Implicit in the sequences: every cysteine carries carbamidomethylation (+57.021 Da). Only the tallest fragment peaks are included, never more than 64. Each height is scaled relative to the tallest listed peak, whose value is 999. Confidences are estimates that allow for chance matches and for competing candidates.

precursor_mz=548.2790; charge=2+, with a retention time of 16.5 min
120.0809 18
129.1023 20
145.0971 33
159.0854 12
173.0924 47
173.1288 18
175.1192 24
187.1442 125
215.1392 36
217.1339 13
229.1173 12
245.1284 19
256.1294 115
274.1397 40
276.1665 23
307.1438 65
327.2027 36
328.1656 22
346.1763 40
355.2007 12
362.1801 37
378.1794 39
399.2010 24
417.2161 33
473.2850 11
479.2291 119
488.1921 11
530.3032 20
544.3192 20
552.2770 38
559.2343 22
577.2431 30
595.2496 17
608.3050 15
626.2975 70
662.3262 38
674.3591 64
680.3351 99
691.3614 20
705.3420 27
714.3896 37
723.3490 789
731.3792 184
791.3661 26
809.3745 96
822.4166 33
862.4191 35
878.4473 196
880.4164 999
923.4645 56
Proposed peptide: TATVPFTACK
Assignment confidence: confident, 99%
Modified residues: only the fixed ones | Chemical formula: C48H78N12O15S | Calculated monoisotopic mass: 1094.5430 Da | Matched intensity: 42% | Source protein: 60S ribosomal protein L18a (PPAR00522_LOCUS14045, A0A7S0YJ75) | Location: 131-140 | Stretches of unproven order: T1-A2, C9-K10
Fragment ions:
| m/z | ion |
|---|---|
| 307.1438 | y2 |
| 378.1794 | y3 |
| 479.2291 | y4 |
| 626.2975 | y5 |
| 723.3490 | y6 |
| 362.1801 | y6(2+) |
| 822.4166 | y7 |
| 923.4645 | y8 |
| 173.0924 | b2 |
| 274.1397 | b3 |
| 129.1023 | y1-H2O |
| 705.3420 | y6-H2O |
| 256.1294 | b3-H2O |
| 355.2007 | b4-H2O |
| 145.0971 | a2 |
| 328.1656 | internal PFT-H2O |
| 346.1763 | internal PFT |
| 417.2161 | internal PFTA |
| 577.2431 | internal PFTAC |
| 120.0809 | imm. F |

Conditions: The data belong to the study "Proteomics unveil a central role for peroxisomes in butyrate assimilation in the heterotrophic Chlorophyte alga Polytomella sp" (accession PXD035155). Organism of origin: Polytomella sp. SAG 198.80. The sample: strain: SAG 198.80; material: cells; medium: HBP medium with butyrate (1 gC/L); time: exponential growth phase. The protease used was trypsin. Source instrument: Q Exactive HF.